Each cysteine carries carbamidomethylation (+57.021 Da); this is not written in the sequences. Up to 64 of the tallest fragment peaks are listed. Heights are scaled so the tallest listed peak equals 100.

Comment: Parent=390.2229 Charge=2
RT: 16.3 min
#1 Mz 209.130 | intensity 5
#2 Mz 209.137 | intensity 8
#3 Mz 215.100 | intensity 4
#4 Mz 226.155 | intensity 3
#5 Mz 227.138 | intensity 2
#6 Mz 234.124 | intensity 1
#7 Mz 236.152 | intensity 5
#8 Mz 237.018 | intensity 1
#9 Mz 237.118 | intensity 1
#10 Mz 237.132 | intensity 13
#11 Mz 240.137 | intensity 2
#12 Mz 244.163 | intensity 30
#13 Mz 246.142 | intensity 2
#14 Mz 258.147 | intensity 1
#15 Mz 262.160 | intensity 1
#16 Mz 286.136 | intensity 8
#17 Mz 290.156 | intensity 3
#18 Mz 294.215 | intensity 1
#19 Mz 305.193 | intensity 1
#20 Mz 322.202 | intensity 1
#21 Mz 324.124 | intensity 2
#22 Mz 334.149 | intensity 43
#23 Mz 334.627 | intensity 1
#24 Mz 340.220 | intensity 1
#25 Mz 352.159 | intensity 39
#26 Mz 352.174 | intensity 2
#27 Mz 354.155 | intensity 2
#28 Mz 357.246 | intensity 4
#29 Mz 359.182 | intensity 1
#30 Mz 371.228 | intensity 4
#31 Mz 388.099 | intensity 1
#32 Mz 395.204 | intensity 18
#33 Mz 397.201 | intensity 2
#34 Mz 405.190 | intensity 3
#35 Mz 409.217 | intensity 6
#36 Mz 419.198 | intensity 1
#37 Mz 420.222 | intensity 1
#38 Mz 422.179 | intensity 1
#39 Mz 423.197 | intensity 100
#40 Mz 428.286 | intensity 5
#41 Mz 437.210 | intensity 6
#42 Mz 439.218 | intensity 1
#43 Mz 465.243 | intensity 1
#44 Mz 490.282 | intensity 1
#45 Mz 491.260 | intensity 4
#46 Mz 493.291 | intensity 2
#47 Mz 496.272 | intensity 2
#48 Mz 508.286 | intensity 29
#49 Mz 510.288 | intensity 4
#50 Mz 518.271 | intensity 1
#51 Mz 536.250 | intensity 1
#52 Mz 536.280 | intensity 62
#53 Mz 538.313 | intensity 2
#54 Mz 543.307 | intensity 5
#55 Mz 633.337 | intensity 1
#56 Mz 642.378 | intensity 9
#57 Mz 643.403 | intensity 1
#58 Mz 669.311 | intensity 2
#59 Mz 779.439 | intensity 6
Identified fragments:
* 244.163 = y2 +PK
* 357.246 = y3 +L
* 428.286 = y4 +A
* 543.307 = y5 +D
* 642.378 = y6 +V
* 237.132 = b2 +HV
* 352.159 = b3 +D
* 423.197 = b4 +A
* 536.280 = b5 +L
* 633.337 = b6 +P
* 226.155 = y2-H2O
* 227.138 = y2-NH3
* 340.220 = y3-NH3
* 334.149 = b3-H2O
* 405.190 = b4-H2O
* 518.271 = b5-H2O
* 209.137 = a2
* 395.204 = a4
* 508.286 = a5
* 779.439 = precursor
* 215.100 = internal VD
* 286.136 = internal VDA
Top candidate: HVDALPK
Chance of being right: 0.99
PTMs: none
Chemical formula: C35H58N10O10
Calculated mass: 778.4337 Da
Precursor error: -3.2 ppm
Intensity explained: 84%
Backbone bonds with an ion: 6 of 6
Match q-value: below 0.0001
Taxon: Caulobacter vibrioides
Precursor neutral mass: 778.431 Da

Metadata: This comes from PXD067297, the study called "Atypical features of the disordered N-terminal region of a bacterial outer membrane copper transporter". The sample analysed here came from Caulobacter vibrioides NA1000. The peptides result from digestion with trypsin. The instrument used was timsTOF Pro.